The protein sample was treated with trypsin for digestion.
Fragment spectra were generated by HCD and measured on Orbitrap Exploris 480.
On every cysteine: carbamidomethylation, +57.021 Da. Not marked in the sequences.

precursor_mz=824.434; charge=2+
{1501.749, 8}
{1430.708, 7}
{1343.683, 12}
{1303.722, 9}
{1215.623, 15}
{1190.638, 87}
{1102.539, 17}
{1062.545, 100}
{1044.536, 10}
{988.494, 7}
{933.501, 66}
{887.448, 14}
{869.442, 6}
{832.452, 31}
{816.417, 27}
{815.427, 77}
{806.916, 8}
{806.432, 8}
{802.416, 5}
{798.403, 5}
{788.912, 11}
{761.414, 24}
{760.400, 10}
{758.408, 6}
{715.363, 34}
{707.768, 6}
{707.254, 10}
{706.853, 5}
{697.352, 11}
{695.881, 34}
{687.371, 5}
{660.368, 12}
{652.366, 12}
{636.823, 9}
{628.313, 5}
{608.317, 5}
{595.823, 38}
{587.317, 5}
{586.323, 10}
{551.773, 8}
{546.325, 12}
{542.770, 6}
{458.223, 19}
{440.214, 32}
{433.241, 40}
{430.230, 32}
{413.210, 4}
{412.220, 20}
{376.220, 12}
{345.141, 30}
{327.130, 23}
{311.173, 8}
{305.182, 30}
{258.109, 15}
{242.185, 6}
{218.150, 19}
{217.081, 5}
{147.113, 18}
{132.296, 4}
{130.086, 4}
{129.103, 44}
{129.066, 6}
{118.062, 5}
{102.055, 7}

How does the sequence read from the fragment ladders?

For the precursor at m/z 824.434 in charge state 2+, the neutral mass is 1646.853 Da.

Reading from the C-terminal end, the y series starts at water plus a proton (19.018):
y1 147.113: +128.095 = K
y2 218.150: +71.037 = A
y3 305.182: +87.032 = S
y4 376.220: +71.038 = A
y5 433.241: +57.021 = G
y6 546.325: +113.084 = L/I
y7 660.368: +114.043 = N
y8 761.414: +101.046 = T
y9 832.452: +71.038 = A
y10 933.501: +101.049 = T
y11 1062.545: +129.044 = E
y12 1190.638: +128.093 = K
y13 1303.722: +113.084 = L/I
Last y -> MH+ (whole peptide): 344.14 = an unread stretch

b series, read from the N-terminus, starting from a proton (1.007):
b 129.066: +128.059 = a mass that would fit Q, or A + G
b 258.109: +129.043 = E
b 345.141: +87.032 = S
b 458.223: +113.082 = L/I
b 586.323: +128.100 = K
b 715.363: +129.040 = E
b 816.417: +101.054 = T
b 887.448: +71.031 = A
b 988.494: +101.046 = T
b 1102.539: +114.045 = N
b 1215.623: +113.084 = L/I
b 1343.683: +128.060 = a mass that would fit Q, or A + G
b 1430.708: +87.025 = S
b 1501.749: +71.041 = A
Last b ion to whole peptide (MH+, less water): 128.10 = K

So far the sequence reads <128.059>ESLKETATNLGASAK, with masses in place of the unread parts. L is written for L/I.

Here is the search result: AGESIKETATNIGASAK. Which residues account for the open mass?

128.059 = AG (calculated 128.059)
The whole peptide comes to 1646.848 Da, against 1646.853 measured.

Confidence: firm
Labelled peaks:
  147.113 y1
  218.150 y2
  305.182 y3
  376.220 y4
  433.241 y5
  546.325 y6
  660.368 y7
  761.414 y8
  832.452 y9
  933.501 y10
  1062.545 y11
  1190.638 y12
  595.823 y12^2
  1303.722 y13
  652.366 y13^2
  695.881 y14^2
  760.400 y15^2
  788.912 y16^2
  129.066 b2
  258.109 b3
  345.141 b4
  458.223 b5
  586.323 b6
  715.363 b7
  816.417 b8
  887.448 b9
  988.494 b10
  1102.539 b11
  551.773 b11^2
  1215.623 b12
  608.317 b12^2
  636.823 b13^2
  1343.683 b14
  1430.708 b15
  1501.749 b16
  129.103 y1-18
  130.086 y1-17
  1044.536 y11-18
  687.371 y14-17^2
  327.130 b4-18
  440.214 b5-18
  697.352 b7-18
  798.403 b8-18
  869.442 b9-18
  542.770 b11-18^2
  628.313 b13-17^2
  706.853 b15-18^2
  430.230 a5
  815.427 p-18^2
  217.081 ES internal
  242.185 IK internal
  102.055 Imm-E